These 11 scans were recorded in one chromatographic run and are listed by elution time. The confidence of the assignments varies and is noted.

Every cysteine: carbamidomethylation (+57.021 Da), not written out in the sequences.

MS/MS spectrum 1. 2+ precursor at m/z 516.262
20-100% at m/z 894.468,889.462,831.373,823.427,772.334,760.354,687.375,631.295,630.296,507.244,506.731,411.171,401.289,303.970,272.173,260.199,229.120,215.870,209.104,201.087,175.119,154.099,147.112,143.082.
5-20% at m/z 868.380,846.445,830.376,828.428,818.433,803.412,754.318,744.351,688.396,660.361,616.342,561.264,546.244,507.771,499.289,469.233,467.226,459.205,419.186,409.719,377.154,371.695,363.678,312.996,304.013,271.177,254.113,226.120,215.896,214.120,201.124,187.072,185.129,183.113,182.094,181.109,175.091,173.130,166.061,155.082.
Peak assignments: 147.112 y1 +K, 260.199 y2 +I, 660.361 y6, 823.427 y7 +Y, 894.468 y8 +A, 209.104 b2 +HA, 459.205 b4 +YS, 772.334 b7 +PSE, 754.318 b7-H2O, 181.109 a2
Top hit: HAYSPSEIK
Match confidence: very high, 99%

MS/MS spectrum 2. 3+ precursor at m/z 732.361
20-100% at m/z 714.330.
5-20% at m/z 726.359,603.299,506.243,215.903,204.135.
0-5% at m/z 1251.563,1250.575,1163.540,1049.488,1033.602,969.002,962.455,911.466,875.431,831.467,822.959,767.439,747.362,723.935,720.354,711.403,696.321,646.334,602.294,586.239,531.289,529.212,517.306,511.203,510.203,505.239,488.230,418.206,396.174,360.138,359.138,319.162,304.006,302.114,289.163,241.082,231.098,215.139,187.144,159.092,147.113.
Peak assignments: 147.113 y1 +K, 711.403 y6, 1033.602 y9 +PPK, 517.306 y9^2, 767.439 y14^2, 831.467 y15^2 +Q, 969.002 y17^2 +DC, 646.334 y17^3, 822.959 y15-NH3^2, 241.082 b2-H2O, 231.098 a2, 726.359 precursor-H2O^3
Top hit: EEDCQSPTSKPPKPEQPLK
Match confidence: high, 90%

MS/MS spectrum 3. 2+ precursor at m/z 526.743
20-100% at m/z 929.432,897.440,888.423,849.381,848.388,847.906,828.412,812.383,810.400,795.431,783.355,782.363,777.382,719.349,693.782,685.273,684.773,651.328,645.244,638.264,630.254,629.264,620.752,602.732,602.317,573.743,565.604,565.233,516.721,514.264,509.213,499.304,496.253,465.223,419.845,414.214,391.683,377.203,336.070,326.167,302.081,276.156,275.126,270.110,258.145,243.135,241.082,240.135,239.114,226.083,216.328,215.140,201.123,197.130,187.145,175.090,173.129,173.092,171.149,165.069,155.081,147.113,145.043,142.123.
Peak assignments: 147.113 y1 +K, 777.382 y6, 888.423 y7-NH3
Top hit: M[+15.9949]QEEMQIK
Match confidence: high, 85%
Alternatives: none of these - very low, 15%

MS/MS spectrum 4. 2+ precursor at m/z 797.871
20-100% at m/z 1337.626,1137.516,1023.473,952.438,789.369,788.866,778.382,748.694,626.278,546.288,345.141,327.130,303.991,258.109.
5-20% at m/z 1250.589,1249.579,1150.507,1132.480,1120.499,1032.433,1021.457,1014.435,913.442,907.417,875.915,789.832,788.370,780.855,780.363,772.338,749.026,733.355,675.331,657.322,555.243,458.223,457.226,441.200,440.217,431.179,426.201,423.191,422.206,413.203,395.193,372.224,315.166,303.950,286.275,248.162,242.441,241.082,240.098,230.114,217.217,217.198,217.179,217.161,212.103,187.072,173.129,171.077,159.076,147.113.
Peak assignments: 147.113 y1 +K, 248.162 y2 +T, 546.288 y5 +PNS, 675.331 y6 +E, 789.369 y7 +N, 395.193 y7^2, 952.438 y8 +Y, 1023.473 y9 +A, 1137.516 y10 +N, 1250.589 y11 +I, 1337.626 y12 +S, 258.109 b2 +QE, 345.141 b3 +S, 458.223 b4 +I, 657.322 y6-H2O, 772.338 y7-NH3, 1120.499 y10-NH3, 240.098 b2-H2O, 241.082 b2-NH3, 327.130 b3-H2O, 440.217 b4-H2O, 441.200 b4-NH3, 555.243 b5-NH3, 626.278 b6-NH3, 1032.433 b9-NH3, 230.114 a2, 788.866 precursor-H2O^2, 212.103 int(PN), 315.166 int(SIN)
Top hit: QESINAYNEPNSTK
Match confidence: very high, 99%

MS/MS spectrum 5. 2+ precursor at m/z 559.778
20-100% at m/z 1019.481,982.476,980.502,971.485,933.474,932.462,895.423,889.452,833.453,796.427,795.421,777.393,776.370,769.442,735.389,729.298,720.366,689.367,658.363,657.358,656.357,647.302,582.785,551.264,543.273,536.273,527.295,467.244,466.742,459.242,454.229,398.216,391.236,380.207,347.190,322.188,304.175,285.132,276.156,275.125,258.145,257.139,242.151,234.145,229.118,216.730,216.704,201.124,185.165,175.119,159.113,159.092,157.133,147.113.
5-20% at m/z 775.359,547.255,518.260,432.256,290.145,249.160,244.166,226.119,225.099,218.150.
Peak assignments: 147.113 y1 +K, 689.367 y5, 932.462 y7 +DQ, 1019.481 y8 +S, 159.113 a2, 551.264 precursor-NH3^2, 159.092 imm(W)
Top hit: VSDQWNELK
Match confidence: high, 85%
Alternatives: none of these - very low, 15%

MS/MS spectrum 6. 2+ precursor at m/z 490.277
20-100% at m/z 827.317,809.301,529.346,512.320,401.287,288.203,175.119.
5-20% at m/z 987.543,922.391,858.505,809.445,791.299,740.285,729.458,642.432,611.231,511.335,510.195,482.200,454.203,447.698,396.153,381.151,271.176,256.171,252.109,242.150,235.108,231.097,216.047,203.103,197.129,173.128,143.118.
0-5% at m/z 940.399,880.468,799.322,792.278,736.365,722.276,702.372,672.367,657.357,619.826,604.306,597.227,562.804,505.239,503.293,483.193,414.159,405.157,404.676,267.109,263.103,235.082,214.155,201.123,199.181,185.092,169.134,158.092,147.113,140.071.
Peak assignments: 147.113 y1 +K, 809.445 y7, 880.468 y8 +A, 201.123 y4-NH3^2, 657.357 b6-H2O, 143.118 a2
Top hit: VADIYLASK
Match confidence: high, 90%
Likely co-fragmented peptide: TENHEESIQILR (3+, m/z 490.25): 175.119 y1, 231.097 b2, 288.203 y2, 401.287 y3, 482.200 b4, 529.346 y4, 642.432 y5, 729.458 y6, 740.285 b6, 827.317 b7, 858.505 y7, 940.399 b8, 987.543 y8

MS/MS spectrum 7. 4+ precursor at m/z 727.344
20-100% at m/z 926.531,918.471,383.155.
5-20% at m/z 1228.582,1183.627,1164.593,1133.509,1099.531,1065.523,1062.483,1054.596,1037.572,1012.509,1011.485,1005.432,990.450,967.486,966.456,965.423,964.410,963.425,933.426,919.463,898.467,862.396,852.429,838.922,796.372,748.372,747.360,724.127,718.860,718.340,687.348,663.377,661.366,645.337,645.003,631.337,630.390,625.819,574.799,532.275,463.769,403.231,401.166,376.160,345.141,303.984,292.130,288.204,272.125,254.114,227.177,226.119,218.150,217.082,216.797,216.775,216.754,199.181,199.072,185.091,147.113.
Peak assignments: 147.113 y1 +K, 403.231 y4 +AGQ, 532.275 y5 +E, 747.360 y7 +SQ, 862.396 y8 +D, 933.426 y9 +A, 1062.483 y10 +E, 1133.509 y11 +A, 1005.432 b10, 1228.582 y12-H2O
Top hit: LGSTEETATDVQTQAQLAEADSQEAGQK
Match confidence: high, 90%

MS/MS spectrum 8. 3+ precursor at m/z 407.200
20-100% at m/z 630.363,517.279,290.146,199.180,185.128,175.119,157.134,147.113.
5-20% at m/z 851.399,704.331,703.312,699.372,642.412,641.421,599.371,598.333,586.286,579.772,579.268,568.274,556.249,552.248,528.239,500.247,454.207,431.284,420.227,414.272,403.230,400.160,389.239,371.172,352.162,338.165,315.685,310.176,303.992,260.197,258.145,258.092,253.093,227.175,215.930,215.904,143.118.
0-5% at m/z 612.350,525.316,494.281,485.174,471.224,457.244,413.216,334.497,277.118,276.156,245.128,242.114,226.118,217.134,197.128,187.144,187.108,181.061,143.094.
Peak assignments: 175.119 y1 +R, 290.146 y2 +D, 403.230 y3 +I, 352.162 b3 +VDH, 556.249 b5 +FG, 703.312 b6 +F, 500.247 y4-NH3, 704.331 y6-NH3, 851.399 y7-NH3, 552.248 y9-NH3^2, 187.108 a2, 400.160 int(DHF)
Top hit: VDHFGFNIDR
Match confidence: very high, 99%

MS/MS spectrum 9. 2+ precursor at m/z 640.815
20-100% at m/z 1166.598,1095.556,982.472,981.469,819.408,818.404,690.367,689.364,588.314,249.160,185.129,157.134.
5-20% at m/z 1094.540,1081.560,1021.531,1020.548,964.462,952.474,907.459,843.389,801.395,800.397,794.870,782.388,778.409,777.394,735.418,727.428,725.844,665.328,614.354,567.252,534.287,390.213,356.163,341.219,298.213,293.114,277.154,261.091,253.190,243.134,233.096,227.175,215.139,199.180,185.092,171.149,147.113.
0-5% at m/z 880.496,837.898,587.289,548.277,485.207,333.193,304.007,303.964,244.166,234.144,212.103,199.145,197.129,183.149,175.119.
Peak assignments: 147.113 y1 +K, 234.144 y2 +S, 534.287 y5 +SNV, 665.328 y6 +M, 778.409 y7 +L, 907.459 y8 +E, 1020.548 y9 +L, 261.091 b2 +EM, 356.163 b3-H2O, 485.207 b4-H2O, 233.096 a2
Top hit: EMLELMSNVSK
Match confidence: high, 90%
Likely co-fragmented peptide: IALYETPTGWK (2+, m/z 639.84): 185.129 b2, 298.213 b3, 333.193 y2, 390.213 y3, 588.314 y5, 689.364 y6, 818.404 y7, 981.469 y8

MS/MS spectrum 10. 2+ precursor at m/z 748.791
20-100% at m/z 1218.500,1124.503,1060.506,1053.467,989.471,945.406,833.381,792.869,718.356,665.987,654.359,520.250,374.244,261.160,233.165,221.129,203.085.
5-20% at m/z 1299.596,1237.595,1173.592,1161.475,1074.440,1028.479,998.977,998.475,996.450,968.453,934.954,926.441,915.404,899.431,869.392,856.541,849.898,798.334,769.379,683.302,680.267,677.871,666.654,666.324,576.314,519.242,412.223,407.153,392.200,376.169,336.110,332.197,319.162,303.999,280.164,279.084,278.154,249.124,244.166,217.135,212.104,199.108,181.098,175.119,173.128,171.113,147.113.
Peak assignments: 147.113 y1 +K, 278.154 y2 +M, 683.302 y5 +FEE, 798.334 y6 +D, 945.406 y7 +F, 1074.440 y8 +E, 1161.475 y9 +S, 1218.500 y10 +G, 279.084 b2 +M[+15.9949]M, 336.110 b3 +G
Top hit: M[+15.9949]MGSEFDFEEMK
Match confidence: low, 45%
Alternatives: MM[+15.9949]GSEFDFEEMK - low, 45%
The peaks do not settle the modification site.

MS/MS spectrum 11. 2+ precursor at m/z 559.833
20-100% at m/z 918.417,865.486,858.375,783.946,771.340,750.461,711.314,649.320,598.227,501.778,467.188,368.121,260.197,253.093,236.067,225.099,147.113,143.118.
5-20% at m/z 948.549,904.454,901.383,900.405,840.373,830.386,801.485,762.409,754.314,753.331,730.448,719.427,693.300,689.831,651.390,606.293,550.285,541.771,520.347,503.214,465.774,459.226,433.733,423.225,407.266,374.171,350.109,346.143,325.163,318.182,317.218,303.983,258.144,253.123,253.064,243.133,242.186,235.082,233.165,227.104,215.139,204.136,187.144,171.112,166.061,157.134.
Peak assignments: 147.113 y1 +K, 730.448 y6, 801.485 y7 +A, 948.549 y8 +F, 171.112 b2 +GL, 318.182 b3 +F, 258.144 y2-NH3, 465.774 y8-H2O^2, 143.118 a2
Top hit: GLFATQLIQK
Match confidence: high, 90%
Likely co-fragmented peptide: DHDVMLFLK (2+, m/z 559.29): 253.093 b2, 260.197 y2, 368.121 b3, 407.266 y3, 467.188 b4, 520.347 y4, 598.227 b5, 651.390 y5, 711.314 b6, 750.461 y6, 865.486 y7

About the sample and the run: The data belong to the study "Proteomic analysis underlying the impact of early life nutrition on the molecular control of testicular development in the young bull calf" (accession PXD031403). Taxonomy: Bos taurus. The sample: material: testes parenchyma. Peptides were produced with trypsin as the protease. The instrument in this experiment was Q Exactive; ions were fragmented by HCD.